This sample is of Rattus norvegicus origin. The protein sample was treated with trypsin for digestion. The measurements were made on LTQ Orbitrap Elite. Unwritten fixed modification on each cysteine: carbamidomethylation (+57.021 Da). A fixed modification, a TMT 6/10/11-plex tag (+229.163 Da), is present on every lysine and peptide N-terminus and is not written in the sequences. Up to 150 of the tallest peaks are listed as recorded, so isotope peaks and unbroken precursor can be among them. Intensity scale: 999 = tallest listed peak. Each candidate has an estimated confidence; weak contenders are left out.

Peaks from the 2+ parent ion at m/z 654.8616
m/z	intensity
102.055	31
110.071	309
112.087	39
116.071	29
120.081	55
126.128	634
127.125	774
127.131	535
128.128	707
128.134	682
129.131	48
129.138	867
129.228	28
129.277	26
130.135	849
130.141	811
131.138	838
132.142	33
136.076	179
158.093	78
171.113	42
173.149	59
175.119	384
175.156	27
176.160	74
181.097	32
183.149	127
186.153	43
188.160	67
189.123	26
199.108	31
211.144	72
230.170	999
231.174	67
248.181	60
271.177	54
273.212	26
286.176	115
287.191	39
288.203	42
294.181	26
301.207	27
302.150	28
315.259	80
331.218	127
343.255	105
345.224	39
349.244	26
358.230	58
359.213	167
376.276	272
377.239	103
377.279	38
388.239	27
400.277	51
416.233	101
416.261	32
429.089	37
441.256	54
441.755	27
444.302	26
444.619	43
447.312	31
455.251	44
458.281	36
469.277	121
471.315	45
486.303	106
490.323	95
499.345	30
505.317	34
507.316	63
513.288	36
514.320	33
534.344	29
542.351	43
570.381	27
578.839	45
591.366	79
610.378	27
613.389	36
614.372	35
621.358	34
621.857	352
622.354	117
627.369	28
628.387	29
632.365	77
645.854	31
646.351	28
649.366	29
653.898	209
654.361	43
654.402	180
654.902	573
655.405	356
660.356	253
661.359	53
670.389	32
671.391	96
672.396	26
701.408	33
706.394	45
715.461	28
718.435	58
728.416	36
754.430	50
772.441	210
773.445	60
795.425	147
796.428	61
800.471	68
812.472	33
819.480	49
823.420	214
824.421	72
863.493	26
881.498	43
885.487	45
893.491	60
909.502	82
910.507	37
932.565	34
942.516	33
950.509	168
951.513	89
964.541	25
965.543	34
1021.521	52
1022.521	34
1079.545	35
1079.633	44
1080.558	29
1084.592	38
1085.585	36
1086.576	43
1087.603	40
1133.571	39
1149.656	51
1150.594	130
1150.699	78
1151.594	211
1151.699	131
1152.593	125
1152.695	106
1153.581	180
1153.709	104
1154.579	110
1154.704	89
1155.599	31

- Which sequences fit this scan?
  EGPFYPTLR (high)

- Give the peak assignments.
  175.119 is y1+, 288.203 is y2+, 486.303 is y4+, 649.366 is y5+, 893.491 is y7+, 950.509 is y8+, 359.213 is b1+, 416.233 is b2+, 513.288 is b3+, 660.356 is b4+, 823.420 is b5+, 1021.521 is b7+, 158.093 is y1-NH3+, 271.177 is y2-NH3+, 469.277 is y4-NH3+, 331.218 is a1+, 388.239 is a2+, 632.365 is a4+, 795.425 is a5+, 645.854 is parent-H2O++, 302.150 is int(GPF), 102.055 is Imm-E, 112.087 is Imm-R-NH3, 120.081 is Imm-F, 136.076 is Imm-Y, 230.170 is whole tag, 126.128 is reporter, 127.125 is reporter, 127.131 is reporter, 128.128 is reporter, 128.134 is reporter, 129.131 is reporter, 129.138 is reporter, 130.135 is reporter, 130.141 is reporter, 131.138 is reporter, 132.142 is reporter isotope, 231.174 is whole tag isotope, 646.351 is parent-H2O++ isotope, 661.359 is b4+ isotope, 796.428 is a5+ isotope, 824.421 is b5+ isotope, 951.513 is y8+ isotope, 1022.521 is b7+ isotope